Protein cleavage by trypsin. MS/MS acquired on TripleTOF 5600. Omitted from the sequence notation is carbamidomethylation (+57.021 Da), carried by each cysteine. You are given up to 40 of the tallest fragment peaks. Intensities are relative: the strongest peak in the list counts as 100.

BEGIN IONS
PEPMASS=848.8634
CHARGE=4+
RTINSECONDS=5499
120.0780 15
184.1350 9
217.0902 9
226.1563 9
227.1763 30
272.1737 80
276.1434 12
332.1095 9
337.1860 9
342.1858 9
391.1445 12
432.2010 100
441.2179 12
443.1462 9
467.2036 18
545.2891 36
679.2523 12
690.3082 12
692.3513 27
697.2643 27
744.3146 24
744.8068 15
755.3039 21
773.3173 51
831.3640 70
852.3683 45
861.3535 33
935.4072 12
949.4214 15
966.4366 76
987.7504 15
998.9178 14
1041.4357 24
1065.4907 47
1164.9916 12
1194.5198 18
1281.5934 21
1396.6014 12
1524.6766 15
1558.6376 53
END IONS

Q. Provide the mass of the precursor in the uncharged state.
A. 3391.424 Da, found by subtracting 1.00728 from the m/z and multiplying the difference by 4.

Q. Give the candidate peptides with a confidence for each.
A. RDGLM[Oxidation]ATHDEDTEAYFQDSEVNCFLCPR
Confidence: firm
Other contenders: none in contention

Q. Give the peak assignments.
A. imm. F 120.0780, y2 272.1737, internal DSE 332.1095, y3 432.2010, y4 545.2891, y5 692.3513, b13²⁺ 744.3146, b15-H2O²⁺ 852.3683, b15²⁺ 861.3535, y23³⁺ 935.4072, y7 966.4366, b25³⁺ 987.7504, b17²⁺ 998.9178, y8 1065.4907, y9 1194.5198, y10 1281.5934, y11 1396.6014, y12 1524.6766, b14 1558.6376